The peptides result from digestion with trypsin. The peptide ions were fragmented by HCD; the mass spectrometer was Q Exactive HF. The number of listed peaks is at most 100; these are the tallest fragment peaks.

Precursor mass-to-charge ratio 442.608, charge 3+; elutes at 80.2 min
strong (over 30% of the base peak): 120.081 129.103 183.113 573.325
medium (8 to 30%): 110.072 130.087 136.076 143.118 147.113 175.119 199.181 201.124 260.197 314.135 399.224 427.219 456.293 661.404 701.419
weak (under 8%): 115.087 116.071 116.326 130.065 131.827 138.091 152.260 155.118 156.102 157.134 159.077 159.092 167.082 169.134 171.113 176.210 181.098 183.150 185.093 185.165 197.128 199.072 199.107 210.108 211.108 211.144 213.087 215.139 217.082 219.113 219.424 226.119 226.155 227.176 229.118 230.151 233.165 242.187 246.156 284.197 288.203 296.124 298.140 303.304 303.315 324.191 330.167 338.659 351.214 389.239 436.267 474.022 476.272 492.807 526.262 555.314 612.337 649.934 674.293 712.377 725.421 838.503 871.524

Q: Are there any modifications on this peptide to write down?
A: No reportable modification.

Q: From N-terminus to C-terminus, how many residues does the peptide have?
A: Its length is 12 residues.

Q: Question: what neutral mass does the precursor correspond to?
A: Take the m/z, subtract 1.00728, multiply what remains by 3, and you get 1324.802 Da.

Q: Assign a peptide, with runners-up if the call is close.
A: EVLLGLKPSEIK [99%]

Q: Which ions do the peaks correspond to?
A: [(129.10, "y1-18"), (130.09, "y1-17"), (147.11, "y1"), (201.12, "a2"), (211.11, "b2-18"), (229.12, "b2"), (242.19, "y2-18"), (260.20, "y2"), (284.20, "internal-LLG"), (296.12, "internal-PSE-18"), (314.14, "internal-PSE"), (324.19, "b3-18"), (330.17, "internal-SEI"), (351.21, "y6^2+"), (389.24, "y3"), (427.22, "internal-PSEI"), (436.27, "y8^2+"), (476.27, "y4"), (492.81, "y9^2+"), (555.31, "y5-18"), (573.33, "y5"), (701.42, "y6"), (871.52, "y8")]

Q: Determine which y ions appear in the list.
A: y1, y2, y3, y4, y5, y6, y8 and y9.